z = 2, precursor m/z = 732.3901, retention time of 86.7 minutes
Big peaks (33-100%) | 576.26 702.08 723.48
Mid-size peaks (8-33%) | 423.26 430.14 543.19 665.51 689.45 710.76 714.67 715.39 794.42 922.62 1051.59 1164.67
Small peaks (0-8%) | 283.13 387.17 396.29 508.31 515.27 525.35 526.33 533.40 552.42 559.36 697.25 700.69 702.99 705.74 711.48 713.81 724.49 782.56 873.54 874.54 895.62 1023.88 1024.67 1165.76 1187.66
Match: QK(+43.01)LEQELEYLK
Probability correct: 0.85
Runners-up: (+43.01)-QKLEQELEYLK, probability 0.05
Elemental formula: C65H106N16O22 | Theoretical neutral mass: 1462.7668 Da | Precursor error: -0.8 ppm | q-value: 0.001 | From protein: Transcription elongation factor GreA (greA, P80240) | Organism: Bacillus subtilis | Precursor neutral mass: 1462.766 Da
Peaks accounted for (top candidate):
| m/z | ion |
|---|---|
| 283.13 | b2-NH3 |
| 396.29 | b3-NH3 |
| 423.26 | y3 |
| 525.35 | b4-NH3 |
| 552.42 | y4 |
| 665.51 | y5 |
| 723.48 | precursor-H2O(2+) |
| 782.56 | b6-NH3 |
| 794.42 | y6 |
| 895.62 | b7-NH3 |
| 922.62 | y7 |
| 1024.67 | b8-NH3 |
| 1051.59 | y8 |
| 1164.67 | y9 |
| 1165.76 | y9 isotope |
| 1187.66 | b9-NH3 |

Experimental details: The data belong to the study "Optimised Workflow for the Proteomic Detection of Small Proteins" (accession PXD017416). Sample: Bacillus subtilis subsp. subtilis str. 168. Recorded for this sample: strain: 168 trp+; material: cells; extract: Lys-C digest; method: LTQ Orbitrap Elite, CID. Fragmentation was done with CID. Fragment m/z values are accurate only to about 0.5.